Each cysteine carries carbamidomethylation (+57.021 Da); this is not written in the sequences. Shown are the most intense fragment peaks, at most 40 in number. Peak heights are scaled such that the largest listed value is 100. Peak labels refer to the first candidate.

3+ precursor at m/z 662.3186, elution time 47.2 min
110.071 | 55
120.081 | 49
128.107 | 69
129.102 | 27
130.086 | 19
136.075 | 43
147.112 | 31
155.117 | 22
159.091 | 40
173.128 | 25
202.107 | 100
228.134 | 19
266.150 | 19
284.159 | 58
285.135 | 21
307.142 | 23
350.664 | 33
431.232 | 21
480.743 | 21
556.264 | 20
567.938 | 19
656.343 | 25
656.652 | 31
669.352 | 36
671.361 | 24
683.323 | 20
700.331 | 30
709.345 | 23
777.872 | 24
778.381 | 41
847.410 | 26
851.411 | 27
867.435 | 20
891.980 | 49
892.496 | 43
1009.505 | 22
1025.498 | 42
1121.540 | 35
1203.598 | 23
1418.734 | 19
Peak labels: 110.07 -> immonium H, 120.08 -> immonium F, 128.11 -> a1+, 129.10 -> y1-H2O+, 130.09 -> y1-NH3+, 147.11 -> y1+, 228.13 -> internal VAG, 266.15 -> b2-H2O+, 284.16 -> b2+, 285.14 -> internal FH, 307.14 -> y2+, 350.66 -> y5++, 431.23 -> b3+, 480.74 -> y7++, 567.94 -> y14+++, 656.65 -> p-NH3+++, 683.32 -> b5+, 700.33 -> y5+, 709.35 -> y12++, 777.87 -> y13++, 778.38 -> y13++ M+1, 847.41 -> y6+, 851.41 -> y14++, 1121.54 -> b10-NH3+
ID: (+42.01)-LQFHDVAGDIFHQQCK [90%]
Modified residues: acetylation on the N-terminus
Formula: C88H129N25O26S
Calculated mass: 1983.9261 Da
Precursor mass error: +3.9 ppm
Intensity explained: 57%
Bond coverage: 9 of 15
Organism: Homo sapiens
Measured neutral mass: 1983.934 Da
Order not fixed by the main ion series: L1-Q2, V6-D9, H12-Q14

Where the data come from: Sampled organism(s): Homo sapiens. Cleaved with trypsin. Fragmentation was carried out by HCD.